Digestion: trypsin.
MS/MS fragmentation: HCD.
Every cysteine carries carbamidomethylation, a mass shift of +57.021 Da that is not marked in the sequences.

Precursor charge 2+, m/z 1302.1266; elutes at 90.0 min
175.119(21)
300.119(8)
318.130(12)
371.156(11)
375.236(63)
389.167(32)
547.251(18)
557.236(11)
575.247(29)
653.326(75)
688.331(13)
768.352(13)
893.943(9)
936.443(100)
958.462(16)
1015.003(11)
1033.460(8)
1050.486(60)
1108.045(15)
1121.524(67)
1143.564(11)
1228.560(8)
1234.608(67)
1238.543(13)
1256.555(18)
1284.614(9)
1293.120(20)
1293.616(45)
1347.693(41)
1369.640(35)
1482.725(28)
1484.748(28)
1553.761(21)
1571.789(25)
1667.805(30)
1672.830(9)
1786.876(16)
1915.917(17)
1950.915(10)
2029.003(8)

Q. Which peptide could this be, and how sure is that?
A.
  STEAWIENTSHLLANPADYDSLR	0.99

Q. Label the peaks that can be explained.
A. y(1) at 175.119, y(3) at 375.236, y(5) at 653.326, y(6) at 768.352, y(8) at 936.443, y(9) at 1050.486, y(10) at 1121.524, y(11) at 1234.608, y(12) at 1347.693, y(13) at 1484.748, y(14) at 1571.789, y(15) at 1672.830, y(16) at 1786.876, y(16)++ at 893.943, y(17) at 1915.917, y(17)++ at 958.462, y(18) at 2029.003, y(18)++ at 1015.003, y(19)++ at 1108.045, y(20)++ at 1143.564, b(3) at 318.130, b(4) at 389.167, b(5) at 575.247, b(6) at 688.331, b(11) at 1256.555, b(12) at 1369.640, b(13) at 1482.725, b(14) at 1553.761, b(15) at 1667.805, b(18) at 1950.915, y(9)-NH3 at 1033.460, b(3)-H2O at 300.119, b(4)-H2O at 371.156, b(5)-H2O at 557.236, b(11)-H2O at 1238.543, a(5) at 547.251, a(11) at 1228.560, parent-H2O++ at 1293.120, parent-NH3++ at 1293.616

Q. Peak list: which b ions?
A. b3, b4, b5, b6, b11, b12, b13, b14, b15 and b18.

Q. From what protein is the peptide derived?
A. Nesprin-2 (SYNE2, Q8WXH0), residues 3796 to 3818.

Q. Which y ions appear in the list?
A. y1, y3, y5, y6, y8, y9, y10, y11, y12, y13, y14, y15, y16, y17, y18, y19 and y20.

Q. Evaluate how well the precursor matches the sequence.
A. The m/z should be 1302.1223 in theory, so the error is +3.3 ppm.